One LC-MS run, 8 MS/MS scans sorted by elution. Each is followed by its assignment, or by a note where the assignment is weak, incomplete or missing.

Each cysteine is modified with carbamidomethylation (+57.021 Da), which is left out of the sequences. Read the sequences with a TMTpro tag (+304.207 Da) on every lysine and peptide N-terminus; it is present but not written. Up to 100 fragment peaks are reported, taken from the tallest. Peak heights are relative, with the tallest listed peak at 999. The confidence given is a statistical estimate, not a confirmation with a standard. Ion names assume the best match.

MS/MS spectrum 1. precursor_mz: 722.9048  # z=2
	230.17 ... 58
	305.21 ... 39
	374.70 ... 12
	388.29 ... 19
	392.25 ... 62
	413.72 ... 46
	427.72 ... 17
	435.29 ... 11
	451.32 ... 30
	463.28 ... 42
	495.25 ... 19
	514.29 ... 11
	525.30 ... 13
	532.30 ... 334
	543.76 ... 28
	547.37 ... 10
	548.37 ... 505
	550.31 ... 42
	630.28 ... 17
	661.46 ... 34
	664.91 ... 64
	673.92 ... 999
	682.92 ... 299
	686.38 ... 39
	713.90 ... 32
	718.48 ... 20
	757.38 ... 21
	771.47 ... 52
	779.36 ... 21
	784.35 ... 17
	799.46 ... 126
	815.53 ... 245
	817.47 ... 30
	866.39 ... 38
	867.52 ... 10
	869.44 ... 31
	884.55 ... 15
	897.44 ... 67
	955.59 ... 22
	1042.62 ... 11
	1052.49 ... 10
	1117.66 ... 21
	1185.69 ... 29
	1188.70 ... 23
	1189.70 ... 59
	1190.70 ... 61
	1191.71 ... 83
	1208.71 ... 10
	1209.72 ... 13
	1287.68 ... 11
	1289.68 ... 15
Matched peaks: nothing assigned
Proposed sequence: unassigned

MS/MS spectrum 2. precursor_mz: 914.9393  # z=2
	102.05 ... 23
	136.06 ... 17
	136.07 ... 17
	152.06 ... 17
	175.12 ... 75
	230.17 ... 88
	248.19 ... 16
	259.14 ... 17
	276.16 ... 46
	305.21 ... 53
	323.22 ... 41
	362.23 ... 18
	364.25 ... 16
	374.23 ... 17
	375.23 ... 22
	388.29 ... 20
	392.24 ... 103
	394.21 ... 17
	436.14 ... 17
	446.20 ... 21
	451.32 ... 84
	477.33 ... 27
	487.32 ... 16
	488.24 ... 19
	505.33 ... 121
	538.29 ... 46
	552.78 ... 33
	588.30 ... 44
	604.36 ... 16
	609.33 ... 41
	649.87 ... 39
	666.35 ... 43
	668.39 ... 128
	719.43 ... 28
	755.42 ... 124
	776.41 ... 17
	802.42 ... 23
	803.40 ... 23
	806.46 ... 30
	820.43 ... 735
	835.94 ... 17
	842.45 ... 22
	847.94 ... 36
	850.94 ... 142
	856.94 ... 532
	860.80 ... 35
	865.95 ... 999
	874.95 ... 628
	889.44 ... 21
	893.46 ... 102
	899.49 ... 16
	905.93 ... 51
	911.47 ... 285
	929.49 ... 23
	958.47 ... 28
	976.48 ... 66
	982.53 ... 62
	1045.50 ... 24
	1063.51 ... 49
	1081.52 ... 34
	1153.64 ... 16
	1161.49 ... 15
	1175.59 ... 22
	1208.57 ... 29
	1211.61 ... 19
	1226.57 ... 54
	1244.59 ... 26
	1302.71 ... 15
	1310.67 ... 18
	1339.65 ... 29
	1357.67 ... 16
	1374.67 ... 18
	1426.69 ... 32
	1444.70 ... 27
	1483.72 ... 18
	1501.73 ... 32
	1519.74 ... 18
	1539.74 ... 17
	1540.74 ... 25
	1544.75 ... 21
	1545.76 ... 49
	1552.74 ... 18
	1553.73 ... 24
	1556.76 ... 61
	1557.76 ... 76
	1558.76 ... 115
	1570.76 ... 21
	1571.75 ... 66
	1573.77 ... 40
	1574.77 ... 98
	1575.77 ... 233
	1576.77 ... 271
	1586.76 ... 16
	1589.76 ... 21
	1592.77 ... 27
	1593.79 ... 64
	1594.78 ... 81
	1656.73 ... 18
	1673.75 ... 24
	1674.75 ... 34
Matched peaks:
  175.12 y1 +R
  276.16 y2 +T
  375.23 y3 +V
  538.29 y4 +Y
  609.33 y5 +A
  666.35 y6 +G
  820.43 y8 +PG
  1161.49 y11 +SSS(ph)
  392.24 b1 +S
  505.33 b2 +L
  668.39 b3 +Y
  755.42 b4 +S
  842.45 b5 +S
  259.14 y2-NH3
  802.42 y8-H2O
  803.40 y8-NH3
  889.44 y9-H3PO4
  976.48 y10-H3PO4
  1063.51 y11-H3PO4
  1226.57 y12-H3PO4
  1339.65 y13-H3PO4
  487.32 b2-H2O
  911.47 b6-H3PO4
  364.25 a1
  477.33 a2
  865.95 prec-H3PO4²⁺
  905.93 prec-H2O²⁺
  446.20 int. PGGAY
  136.07 immonium Y
  305.21 tag ion
Proposed sequence: SLYSSS(ph)PGGAYVTR (0.99)
PTMs: phosphorylation on S6 | Bonds covered: 12 of 13 | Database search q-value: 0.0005

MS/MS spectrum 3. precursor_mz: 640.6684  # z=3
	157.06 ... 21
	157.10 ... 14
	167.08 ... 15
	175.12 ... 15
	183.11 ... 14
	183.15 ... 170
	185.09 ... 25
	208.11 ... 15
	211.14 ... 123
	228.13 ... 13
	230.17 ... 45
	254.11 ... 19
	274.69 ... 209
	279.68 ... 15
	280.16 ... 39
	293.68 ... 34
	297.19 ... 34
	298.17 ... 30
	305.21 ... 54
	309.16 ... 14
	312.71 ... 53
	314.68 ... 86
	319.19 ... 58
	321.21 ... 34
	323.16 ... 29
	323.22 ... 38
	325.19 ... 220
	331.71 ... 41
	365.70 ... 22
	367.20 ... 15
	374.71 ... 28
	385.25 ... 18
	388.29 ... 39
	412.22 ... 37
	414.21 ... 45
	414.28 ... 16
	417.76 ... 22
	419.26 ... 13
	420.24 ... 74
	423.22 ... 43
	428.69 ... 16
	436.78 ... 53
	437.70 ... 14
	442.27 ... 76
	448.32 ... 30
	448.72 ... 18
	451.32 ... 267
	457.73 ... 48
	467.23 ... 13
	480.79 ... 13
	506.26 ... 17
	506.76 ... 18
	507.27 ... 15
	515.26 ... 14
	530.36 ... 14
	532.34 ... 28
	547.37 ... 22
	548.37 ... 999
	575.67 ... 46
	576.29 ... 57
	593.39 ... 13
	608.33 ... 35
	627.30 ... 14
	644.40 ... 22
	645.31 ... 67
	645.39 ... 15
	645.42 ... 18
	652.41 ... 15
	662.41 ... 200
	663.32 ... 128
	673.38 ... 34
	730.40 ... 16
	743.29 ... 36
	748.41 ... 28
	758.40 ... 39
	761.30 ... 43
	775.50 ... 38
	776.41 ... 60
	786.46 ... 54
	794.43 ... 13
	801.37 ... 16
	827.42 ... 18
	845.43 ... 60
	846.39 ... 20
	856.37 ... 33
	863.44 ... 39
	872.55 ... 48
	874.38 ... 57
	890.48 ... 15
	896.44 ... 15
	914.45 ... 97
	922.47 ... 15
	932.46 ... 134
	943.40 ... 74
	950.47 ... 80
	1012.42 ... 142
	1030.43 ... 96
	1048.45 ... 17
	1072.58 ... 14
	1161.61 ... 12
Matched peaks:
  451.32 y1 +K
  548.37 y2 +P
  274.69 y2²⁺
  662.41 y3 +N
  331.71 y3²⁺
  775.50 y4 +L
  872.55 y5 +P
  436.78 y5²⁺
  420.24 b1 +D
  507.27 b2 +S
  761.30 b4 +S(ph)S
  874.38 b5 +L
  1048.45 b7 +SS
  530.36 y2-H2O
  644.40 y3-H2O
  645.39 y3-NH3
  576.29 b3-H3PO4
  663.32 b4-H3PO4
  743.29 b4-H2O
  776.41 b5-H3PO4
  856.37 b5-H2O
  863.44 b6-H3PO4
  943.40 b6-H2O
  950.47 b7-H3PO4
  1030.43 b7-H2O
  846.39 a5
  157.10 int. SP-CO
  167.08 int. SP-H2O
  183.15 int. PL-CO
  185.09 int. SP
  211.14 int. PL
  228.13 int. LN
  280.16 int. SPL-H2O
  298.17 int. SPL
  325.19 int. PLN
  412.22 int. SPLN
  305.21 tag ion
Proposed sequence: DSS(ph)SLSSPLNPK (0.85); DSSS(ph)LSSPLNPK (0.10); DS(ph)SSLSSPLNPK (0.05)
The doubt is over which residue is modified.
PTMs: phosphorylation on S3 | Bonds covered: 9 of 11 | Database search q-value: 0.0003

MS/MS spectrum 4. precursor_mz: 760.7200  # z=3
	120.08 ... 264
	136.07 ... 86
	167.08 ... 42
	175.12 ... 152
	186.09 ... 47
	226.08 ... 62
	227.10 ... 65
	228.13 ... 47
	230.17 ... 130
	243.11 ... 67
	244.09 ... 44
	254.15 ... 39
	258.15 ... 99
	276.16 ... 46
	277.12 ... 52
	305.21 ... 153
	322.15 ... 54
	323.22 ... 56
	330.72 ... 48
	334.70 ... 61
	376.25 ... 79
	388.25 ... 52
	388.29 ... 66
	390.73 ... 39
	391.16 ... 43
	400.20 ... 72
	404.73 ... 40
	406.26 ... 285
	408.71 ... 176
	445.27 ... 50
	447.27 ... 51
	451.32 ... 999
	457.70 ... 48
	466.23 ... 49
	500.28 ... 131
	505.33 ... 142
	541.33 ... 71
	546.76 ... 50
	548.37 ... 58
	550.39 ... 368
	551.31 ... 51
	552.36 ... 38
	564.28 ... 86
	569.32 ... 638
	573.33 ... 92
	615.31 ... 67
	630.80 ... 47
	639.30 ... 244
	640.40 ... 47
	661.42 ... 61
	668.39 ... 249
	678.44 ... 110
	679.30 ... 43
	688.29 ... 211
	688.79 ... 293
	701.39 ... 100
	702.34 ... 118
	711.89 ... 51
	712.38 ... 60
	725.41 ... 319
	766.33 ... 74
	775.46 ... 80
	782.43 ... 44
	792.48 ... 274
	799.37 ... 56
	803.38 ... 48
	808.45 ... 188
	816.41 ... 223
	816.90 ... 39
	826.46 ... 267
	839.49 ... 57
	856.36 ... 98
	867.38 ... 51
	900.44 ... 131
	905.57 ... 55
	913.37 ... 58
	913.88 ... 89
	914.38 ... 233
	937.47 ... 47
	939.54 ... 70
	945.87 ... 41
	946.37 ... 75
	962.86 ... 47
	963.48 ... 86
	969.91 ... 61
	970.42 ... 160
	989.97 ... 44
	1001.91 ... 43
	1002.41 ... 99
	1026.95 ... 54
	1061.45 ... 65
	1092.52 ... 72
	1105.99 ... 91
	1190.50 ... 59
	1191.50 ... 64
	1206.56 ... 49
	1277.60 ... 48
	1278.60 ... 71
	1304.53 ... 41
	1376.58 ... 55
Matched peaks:
  451.32 y1 +K
  550.39 y2 +V
  678.44 y3 +Q
  792.48 y4 +N
  905.57 y5 +L
  376.25 b1 +A
  799.37 b4 +S(ph)QQ
  914.38 b5 +D
  1061.45 b6 +F
  1190.50 b7 +E
  1304.53 b8 +N
  661.42 y3-NH3
  775.46 y4-NH3
  445.27 b2-H3PO4
  573.33 b3-H3PO4
  701.39 b4-H3PO4
  816.41 b5-H3PO4
  963.48 b6-H3PO4
  1092.52 b7-H3PO4
  1206.56 b8-H3PO4
  1277.60 b9-H3PO4
  391.16 int. QDF
  120.08 immonium F
  305.21 tag ion
  1191.50 b7 M+1
  1278.60 b9-H3PO4 M+1
Proposed sequence: AS(ph)QQDFENALNQVK (0.98)
PTMs: phosphorylation on S2 | Bonds covered: 11 of 13 | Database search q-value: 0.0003

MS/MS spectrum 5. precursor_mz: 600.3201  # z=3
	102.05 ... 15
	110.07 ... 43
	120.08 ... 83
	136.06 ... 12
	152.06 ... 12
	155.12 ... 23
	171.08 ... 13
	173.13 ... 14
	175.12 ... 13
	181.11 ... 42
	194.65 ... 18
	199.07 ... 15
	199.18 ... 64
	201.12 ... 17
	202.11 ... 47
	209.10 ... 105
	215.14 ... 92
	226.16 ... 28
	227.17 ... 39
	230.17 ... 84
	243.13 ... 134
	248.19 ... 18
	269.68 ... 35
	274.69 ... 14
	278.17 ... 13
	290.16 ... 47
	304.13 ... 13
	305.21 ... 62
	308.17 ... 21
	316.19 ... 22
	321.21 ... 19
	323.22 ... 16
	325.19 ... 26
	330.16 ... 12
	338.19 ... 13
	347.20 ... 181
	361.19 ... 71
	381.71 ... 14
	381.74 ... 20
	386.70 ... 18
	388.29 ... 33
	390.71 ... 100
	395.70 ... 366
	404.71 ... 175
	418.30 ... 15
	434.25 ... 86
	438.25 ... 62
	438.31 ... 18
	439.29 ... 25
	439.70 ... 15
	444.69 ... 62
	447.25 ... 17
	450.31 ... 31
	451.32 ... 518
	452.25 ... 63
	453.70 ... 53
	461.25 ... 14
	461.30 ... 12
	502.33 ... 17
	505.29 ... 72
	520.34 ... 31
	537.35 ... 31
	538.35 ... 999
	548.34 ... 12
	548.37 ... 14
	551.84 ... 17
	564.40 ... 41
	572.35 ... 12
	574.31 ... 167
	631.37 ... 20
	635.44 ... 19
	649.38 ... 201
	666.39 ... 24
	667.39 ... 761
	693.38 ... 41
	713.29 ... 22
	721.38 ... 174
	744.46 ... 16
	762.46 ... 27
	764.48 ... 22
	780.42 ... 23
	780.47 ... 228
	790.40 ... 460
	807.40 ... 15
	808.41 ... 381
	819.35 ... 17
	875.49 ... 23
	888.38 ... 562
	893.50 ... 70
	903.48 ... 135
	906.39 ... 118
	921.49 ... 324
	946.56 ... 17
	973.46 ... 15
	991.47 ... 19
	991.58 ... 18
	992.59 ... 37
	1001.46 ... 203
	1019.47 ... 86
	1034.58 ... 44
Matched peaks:
  451.32 y1 +K
  226.16 y1²⁺
  538.35 y2 +S
  269.68 y2²⁺
  667.39 y3 +E
  780.47 y4 +L
  434.25 b1 +E
  505.29 b2 +A
  819.35 b4 +S(ph)F
  906.39 b5 +S
  1019.47 b6 +L
  520.34 y2-H2O
  649.38 y3-H2O
  325.19 y3-H2O²⁺
  762.46 y4-H2O
  381.74 y4-H2O²⁺
  574.31 b3-H3PO4
  721.38 b4-H3PO4
  808.41 b5-H3PO4
  888.38 b5-H2O
  921.49 b6-H3PO4
  1001.46 b6-H2O
  1034.58 b7-H3PO4
  173.13 int. SL-CO
  199.18 int. LL-CO
  201.12 int. SL
  215.14 int. LE-CO
  227.17 int. LL
  243.13 int. LE
  330.16 int. LES
  102.05 immonium E
  120.08 immonium F
  305.21 tag ion
Proposed sequence: EAS(ph)FSLLESK (0.99)
PTMs: phosphorylation on S3 | Bonds covered: 8 of 9 | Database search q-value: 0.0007

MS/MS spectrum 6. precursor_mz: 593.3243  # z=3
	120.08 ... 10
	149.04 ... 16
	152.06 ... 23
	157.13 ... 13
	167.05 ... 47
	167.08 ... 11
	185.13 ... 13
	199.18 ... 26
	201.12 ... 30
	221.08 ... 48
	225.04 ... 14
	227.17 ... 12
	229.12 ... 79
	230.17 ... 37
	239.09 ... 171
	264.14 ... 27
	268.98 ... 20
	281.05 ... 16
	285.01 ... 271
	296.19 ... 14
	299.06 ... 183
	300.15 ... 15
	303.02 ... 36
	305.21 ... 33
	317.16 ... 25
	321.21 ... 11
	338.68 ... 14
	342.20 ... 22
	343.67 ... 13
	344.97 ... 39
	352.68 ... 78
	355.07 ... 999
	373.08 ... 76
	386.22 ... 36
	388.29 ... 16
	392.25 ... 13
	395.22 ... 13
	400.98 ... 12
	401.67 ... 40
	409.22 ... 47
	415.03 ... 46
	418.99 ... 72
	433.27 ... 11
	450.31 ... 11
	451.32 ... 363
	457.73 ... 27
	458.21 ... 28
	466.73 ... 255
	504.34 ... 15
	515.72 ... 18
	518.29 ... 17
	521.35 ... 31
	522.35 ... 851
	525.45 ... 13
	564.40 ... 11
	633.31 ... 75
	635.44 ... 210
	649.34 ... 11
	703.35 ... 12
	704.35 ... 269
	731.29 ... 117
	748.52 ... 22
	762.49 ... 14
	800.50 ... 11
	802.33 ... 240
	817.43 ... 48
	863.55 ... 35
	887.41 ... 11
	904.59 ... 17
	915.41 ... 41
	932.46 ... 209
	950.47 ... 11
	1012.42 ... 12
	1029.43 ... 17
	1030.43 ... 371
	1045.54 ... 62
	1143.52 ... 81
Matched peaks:
  451.32 y1 +K
  522.35 y2 +A
  635.44 y3 +I
  748.52 y4 +L
  863.55 y5 +D
  392.25 b1 +S
  731.29 b4 +GS(ph)D
  802.33 b5 +A
  915.41 b6 +L
  1030.43 b7 +D
  1143.52 b8 +L
  504.34 y2-H2O
  518.29 b3-H3PO4
  633.31 b4-H3PO4
  704.35 b5-H3PO4
  817.43 b6-H3PO4
  932.46 b7-H3PO4
  1012.42 b7-H2O
  1045.54 b8-H3PO4
  887.41 a6
  157.13 int. AL-CO
  185.13 int. AL
  199.18 int. LI-CO
  201.12 int. LD-CO
  227.17 int. LI
  229.12 int. LD
  300.15 int. DAL
  342.20 int. LDL
  305.21 tag ion
Proposed sequence: SGS(ph)DALDLIAK (0.90); S(ph)GSDALDLIAK (0.05)
The doubt is over which residue is modified.
PTMs: phosphorylation on S3 | Bonds covered: 8 of 10 | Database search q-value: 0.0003

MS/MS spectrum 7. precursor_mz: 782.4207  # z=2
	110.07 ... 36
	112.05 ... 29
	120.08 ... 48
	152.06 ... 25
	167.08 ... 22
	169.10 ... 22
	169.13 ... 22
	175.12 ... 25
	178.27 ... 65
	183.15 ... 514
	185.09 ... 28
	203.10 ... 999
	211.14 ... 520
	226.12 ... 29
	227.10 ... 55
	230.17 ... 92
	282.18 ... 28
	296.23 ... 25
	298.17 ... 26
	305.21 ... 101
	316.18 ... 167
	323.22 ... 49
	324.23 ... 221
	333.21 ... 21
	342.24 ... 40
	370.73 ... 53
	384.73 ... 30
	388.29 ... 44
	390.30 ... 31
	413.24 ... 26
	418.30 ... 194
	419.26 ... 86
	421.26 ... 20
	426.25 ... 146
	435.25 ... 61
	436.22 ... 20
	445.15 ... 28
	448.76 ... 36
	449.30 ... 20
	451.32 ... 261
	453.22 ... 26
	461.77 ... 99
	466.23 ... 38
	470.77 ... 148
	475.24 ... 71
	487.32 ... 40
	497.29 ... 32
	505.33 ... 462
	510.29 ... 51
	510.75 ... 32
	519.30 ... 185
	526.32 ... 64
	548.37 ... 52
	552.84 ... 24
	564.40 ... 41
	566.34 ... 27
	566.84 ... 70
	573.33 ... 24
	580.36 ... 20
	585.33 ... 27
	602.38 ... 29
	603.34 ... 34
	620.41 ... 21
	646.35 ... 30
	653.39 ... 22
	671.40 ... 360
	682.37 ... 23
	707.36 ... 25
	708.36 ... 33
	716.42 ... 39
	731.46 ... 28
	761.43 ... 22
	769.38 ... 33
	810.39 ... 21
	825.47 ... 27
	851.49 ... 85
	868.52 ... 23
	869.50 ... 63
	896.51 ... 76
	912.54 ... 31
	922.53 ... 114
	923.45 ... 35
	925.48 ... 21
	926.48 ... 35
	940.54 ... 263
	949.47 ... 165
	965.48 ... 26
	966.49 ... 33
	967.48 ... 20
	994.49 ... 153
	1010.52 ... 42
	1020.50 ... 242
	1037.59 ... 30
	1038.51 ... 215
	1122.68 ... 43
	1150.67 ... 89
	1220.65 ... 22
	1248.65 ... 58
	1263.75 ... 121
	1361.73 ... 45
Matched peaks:
  203.10 y2 +PS
  316.18 y3 +L
  526.32 y5 +PI
  418.30 b1 +L
  505.33 b2 +S
  602.38 b3 +P
  769.38 b4 +S(ph)
  967.48 b6 +PT
  1038.51 b7 +A
  1248.65 b9 +PI
  1361.73 b10 +L
  185.09 y2-H2O
  298.17 y3-H2O
  487.32 b2-H2O
  671.40 b4-H3PO4
  869.50 b6-H3PO4
  949.47 b6-H2O
  940.54 b7-H3PO4
  1020.50 b7-H2O
  1037.59 b8-H3PO4
  1150.67 b9-H3PO4
  1263.75 b10-H3PO4
  390.30 a1
  1010.52 a7
  1220.65 a9
  169.10 int. AP
  183.15 int. PI-CO
  211.14 int. PI
  282.18 int. API
  324.23 int. PIL
  305.21 tag ion
Proposed sequence: LSPS(ph)PTAPILPS (0.99)
PTMs: phosphorylation on S4 | Bonds covered: 8 of 11 | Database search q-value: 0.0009

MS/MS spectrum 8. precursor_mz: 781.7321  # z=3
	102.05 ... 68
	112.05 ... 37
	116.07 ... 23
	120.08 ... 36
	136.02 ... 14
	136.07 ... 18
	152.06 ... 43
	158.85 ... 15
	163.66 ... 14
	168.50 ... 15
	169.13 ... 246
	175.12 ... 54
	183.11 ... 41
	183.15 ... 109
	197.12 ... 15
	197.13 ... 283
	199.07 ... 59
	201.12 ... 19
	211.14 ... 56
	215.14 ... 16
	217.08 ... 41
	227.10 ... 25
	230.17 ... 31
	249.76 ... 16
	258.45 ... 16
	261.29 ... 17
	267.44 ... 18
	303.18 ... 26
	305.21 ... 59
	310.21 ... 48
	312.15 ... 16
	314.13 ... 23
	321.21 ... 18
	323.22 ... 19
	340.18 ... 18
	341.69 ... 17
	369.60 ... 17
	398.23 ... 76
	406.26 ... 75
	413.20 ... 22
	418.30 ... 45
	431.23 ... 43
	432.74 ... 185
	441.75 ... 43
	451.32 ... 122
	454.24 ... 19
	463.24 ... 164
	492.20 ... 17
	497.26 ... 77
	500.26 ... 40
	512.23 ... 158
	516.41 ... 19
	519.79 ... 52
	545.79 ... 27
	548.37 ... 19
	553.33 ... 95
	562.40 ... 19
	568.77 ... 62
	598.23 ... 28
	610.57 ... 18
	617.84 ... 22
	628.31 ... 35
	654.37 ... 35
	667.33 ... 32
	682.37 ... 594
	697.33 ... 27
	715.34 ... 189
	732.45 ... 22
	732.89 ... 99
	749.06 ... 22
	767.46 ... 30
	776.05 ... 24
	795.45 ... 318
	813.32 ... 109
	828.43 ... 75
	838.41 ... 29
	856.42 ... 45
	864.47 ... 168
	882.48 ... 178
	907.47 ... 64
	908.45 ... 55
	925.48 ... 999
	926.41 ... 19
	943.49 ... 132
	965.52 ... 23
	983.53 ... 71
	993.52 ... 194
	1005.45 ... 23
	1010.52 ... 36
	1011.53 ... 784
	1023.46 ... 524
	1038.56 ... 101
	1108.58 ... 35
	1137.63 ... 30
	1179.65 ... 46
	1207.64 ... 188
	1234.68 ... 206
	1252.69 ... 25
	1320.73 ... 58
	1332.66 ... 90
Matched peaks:
  175.12 y1 +R
  303.18 y2 +Q
  431.23 y3 +Q
  598.23 y4 +S(ph)
  813.32 y6 +SQ
  926.41 y7 +L
  1023.46 y8 +P
  512.23 y8²⁺
  568.77 y9²⁺ +I
  1332.66 y11 +PV
  406.26 b1 +T
  553.33 b2 +F
  682.37 b3 +E
  795.45 b4 +I
  882.48 b5 +S
  1011.53 b6 +E
  1108.58 b7 +P
  1207.64 b8 +V
  1320.73 b9 +I
  500.26 y4-H3PO4
  628.31 y5-H3PO4
  715.34 y6-H3PO4
  828.43 y7-H3PO4
  925.48 y8-H3PO4
  1005.45 y8-H2O
  463.24 y8-H3PO4²⁺
  1038.56 y9-H3PO4
  519.79 y9-H3PO4²⁺
  1137.63 y10-H3PO4
  1234.68 y11-H3PO4
  617.84 y11-H3PO4²⁺
  864.47 b5-H2O
  993.52 b6-H2O
  654.37 a3
  767.46 a4
  983.53 a6
  1179.65 a8
  169.13 int. PV-CO
  183.11 int. IS-H2O
  183.15 int. IP-CO
  197.13 int. PV
  199.07 int. SE-H2O
  201.12 int. IS
  211.14 int. IP
  217.08 int. SE
  227.10 int. EP
  310.21 int. PVI
  314.13 int. SEP
  413.20 int. SEPV
  102.05 immonium E
  120.08 immonium F
  305.21 tag ion
Proposed sequence: TFEISEPVIPLSQS(ph)QQR (0.99)
PTMs: phosphorylation on S14 | Bonds covered: 15 of 16 | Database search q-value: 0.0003

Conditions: The sample: fraction: 1. Protease: trypsin. Fragmentation method: HCD.